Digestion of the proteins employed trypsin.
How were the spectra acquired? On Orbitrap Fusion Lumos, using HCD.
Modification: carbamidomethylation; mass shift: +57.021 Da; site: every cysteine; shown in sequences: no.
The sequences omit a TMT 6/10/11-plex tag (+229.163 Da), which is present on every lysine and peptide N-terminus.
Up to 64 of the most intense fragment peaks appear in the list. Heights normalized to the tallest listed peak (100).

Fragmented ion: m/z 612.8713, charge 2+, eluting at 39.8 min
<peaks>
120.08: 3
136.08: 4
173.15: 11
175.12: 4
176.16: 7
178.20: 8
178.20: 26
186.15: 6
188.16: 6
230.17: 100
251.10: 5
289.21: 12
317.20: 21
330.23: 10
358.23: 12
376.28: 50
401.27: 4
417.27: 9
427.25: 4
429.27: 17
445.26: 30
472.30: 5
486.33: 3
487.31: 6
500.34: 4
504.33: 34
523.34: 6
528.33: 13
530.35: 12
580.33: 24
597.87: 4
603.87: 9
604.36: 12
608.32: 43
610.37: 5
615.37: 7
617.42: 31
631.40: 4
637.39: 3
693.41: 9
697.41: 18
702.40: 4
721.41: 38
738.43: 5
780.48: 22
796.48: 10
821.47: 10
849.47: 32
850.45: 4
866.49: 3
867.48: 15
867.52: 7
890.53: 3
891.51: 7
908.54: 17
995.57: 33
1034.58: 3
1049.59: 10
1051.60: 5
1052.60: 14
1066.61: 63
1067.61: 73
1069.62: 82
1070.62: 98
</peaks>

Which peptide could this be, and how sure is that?
QAVSSFK - 0.99

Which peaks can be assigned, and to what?
tag ion: 230.17
y1: 376.28
b6: 849.47
y4: 697.41
b2: 429.27
b3: 528.33
prec-NH3++: 604.36
b1: 358.23
a6: 821.47
a1: 330.23
y5: 796.48
prec-H2O++: 603.87
y6: 867.52
b4: 615.37
y2: 523.34
y3: 610.37
b5: 702.40
a3: 500.34
a2: 401.27
F immonium: 120.08

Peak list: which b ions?
b1, b2, b3, b4, b5 and b6.